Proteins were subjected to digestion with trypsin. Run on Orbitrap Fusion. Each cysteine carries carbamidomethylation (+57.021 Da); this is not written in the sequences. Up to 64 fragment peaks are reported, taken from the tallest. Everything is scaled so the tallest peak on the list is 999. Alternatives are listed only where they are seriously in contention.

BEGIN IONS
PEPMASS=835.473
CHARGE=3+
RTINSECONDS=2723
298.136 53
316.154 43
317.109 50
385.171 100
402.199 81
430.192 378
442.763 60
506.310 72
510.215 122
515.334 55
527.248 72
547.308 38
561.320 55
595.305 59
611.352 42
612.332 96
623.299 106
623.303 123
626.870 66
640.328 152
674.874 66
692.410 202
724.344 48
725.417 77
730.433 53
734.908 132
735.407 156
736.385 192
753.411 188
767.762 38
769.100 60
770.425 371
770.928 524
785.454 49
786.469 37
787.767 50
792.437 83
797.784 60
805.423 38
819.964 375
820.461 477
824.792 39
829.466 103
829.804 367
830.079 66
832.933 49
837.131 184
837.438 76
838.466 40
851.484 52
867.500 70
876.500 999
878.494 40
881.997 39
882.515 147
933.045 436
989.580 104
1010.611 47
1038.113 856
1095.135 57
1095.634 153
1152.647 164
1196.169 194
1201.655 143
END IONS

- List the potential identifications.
  LSDNPLILVAESLEKPGNVGAVLR
Assignment confidence: 99%

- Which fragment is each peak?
  m/z 876.500: y17^2
m/z 1038.113: y20^2
m/z 770.928: y15^2 13C
m/z 820.461: y16^2 13C
m/z 933.045: y18^2
m/z 430.192: b4
m/z 819.964: y16^2
m/z 770.425: y15^2
m/z 829.804: precursor-NH3^3
m/z 1196.169: y23^2
m/z 736.385: b7-NH3
m/z 753.411: b7
m/z 1152.647: y22^2
m/z 735.407: b7-H2O
m/z 640.328: b6
m/z 882.515: y9
m/z 734.908: y14^2
m/z 623.303: b6-NH3
m/z 510.215: b5-NH3
m/z 989.580: y19^2
m/z 829.466: precursor-H2O^3
m/z 612.332: a6
m/z 402.199: a4
m/z 725.417: a7
m/z 527.248: b5
m/z 867.500: y17-H2O^2
m/z 626.870: y12^2
m/z 1095.135: y21^2
m/z 515.334: y5
m/z 561.320: y11-H2O^2
m/z 298.136: b3-H2O
m/z 851.484: b16-H2O^2
m/z 317.109: SDN internal
m/z 785.454: y8
m/z 1010.611: y10
m/z 316.154: b3

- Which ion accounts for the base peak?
  m/z 876.500 is labelled y17^2, which refers to the last 17 residues (LVAESLEKPGNVGAVLR), charge 2+.